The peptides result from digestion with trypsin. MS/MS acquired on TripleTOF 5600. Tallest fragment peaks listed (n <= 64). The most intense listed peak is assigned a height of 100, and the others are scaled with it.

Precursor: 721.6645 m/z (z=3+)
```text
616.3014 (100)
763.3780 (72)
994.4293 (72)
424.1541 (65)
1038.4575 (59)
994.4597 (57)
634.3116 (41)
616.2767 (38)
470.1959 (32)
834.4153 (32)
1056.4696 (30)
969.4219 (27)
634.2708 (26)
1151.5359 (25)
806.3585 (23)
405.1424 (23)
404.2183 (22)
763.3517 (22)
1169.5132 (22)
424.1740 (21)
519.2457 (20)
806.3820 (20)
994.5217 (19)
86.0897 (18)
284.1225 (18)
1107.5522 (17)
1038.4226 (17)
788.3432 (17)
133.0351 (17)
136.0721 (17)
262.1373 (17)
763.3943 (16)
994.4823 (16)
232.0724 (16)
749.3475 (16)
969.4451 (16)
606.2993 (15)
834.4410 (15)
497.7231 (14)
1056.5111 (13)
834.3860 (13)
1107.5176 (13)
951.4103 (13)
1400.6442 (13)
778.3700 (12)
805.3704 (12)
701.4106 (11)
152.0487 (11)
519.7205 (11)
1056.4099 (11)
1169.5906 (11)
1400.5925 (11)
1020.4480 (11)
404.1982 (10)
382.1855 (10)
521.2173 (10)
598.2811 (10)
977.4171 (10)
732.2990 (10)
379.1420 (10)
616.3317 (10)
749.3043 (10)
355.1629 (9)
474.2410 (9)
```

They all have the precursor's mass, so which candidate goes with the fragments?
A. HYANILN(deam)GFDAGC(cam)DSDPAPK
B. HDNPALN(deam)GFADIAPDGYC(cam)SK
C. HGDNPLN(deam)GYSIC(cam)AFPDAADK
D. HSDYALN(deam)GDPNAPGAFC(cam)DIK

Answer C: HGDNPLN(deam)GYSIC(cam)AFPDAADK. b and y ions that find a matching peak: 0 for A, 3 for B, 17 for C and 0 for D.

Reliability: 95%
Peak labels: 262.1373 [y2], 284.1225 [internal PDA], 355.1629 [internal PDAA], 379.1420 [internal C(cam)AF], 382.1855 [y7^2+], 404.2183 [y4], 424.1541 [b4], 497.7231 [y9^2+], 519.2457 [y5], 519.7205 [b10-H2O^2+], 521.2173 [b5], 598.2811 [y6-H2O], 616.2767 [b6-H2O], 616.3014 [y6], 732.2990 [b7-NH3], 763.3517 [y7], 788.3432 [b8-H2O], 806.3585 [b8], 834.3860 [y8], 951.4103 [b18^2+], 969.4219 [b9], 977.4171 [y9-NH3], 994.4293 [y9], 1038.4226 [b10-H2O], 1107.5176 [y10], 1169.5132 [b11], 1400.5925 [b13]